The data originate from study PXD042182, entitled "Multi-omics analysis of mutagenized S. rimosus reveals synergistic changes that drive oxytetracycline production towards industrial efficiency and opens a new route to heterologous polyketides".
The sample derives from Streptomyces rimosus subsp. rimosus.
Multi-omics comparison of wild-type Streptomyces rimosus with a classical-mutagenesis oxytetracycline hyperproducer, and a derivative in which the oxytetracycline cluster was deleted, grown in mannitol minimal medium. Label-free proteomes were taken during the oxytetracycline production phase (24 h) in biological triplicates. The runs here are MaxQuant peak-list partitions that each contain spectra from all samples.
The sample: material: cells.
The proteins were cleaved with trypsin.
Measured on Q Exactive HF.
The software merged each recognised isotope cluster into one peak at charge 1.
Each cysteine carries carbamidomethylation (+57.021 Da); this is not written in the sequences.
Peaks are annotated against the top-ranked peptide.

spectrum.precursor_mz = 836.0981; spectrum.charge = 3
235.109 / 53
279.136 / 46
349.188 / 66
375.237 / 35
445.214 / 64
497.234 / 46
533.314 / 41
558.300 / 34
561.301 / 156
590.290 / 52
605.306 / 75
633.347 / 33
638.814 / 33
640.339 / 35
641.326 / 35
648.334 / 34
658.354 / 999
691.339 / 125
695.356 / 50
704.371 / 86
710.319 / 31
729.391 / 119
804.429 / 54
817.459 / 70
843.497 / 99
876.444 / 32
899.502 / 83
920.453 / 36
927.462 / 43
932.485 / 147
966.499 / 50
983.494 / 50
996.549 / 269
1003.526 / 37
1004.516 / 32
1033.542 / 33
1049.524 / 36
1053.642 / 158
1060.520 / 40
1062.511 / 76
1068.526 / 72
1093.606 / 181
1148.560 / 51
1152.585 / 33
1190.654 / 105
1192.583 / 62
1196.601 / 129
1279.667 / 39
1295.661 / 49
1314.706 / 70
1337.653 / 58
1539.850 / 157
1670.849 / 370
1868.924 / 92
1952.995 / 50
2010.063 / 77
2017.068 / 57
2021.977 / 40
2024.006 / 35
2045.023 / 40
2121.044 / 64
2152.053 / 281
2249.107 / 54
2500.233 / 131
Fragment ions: 590.290 (y5), 804.429 (y7 +LT), 932.485 (y8 +Q), 1003.526 (y9 +A), 1314.706 (y12 +PTL), 2010.063 (y19), 1196.601 (y23++), 497.234 (b6), 691.339 (b8 +PP), 1192.583 (b13), 2121.044 (y20-H2O)
Likeliest peptide: GGPVGEPPETASLPTLAQLTSAEQR 90%
Chemical formula: C107H176N30O39; Calculated monoisotopic mass: 2505.2711 Da; Precursor mass error: +0.5 ppm; Share of listed intensity explained: 15%; Bonds covered: 8 of 24; Source protein: NYN domain protein (SRIMR7_30740, A0ABY3Z8W1)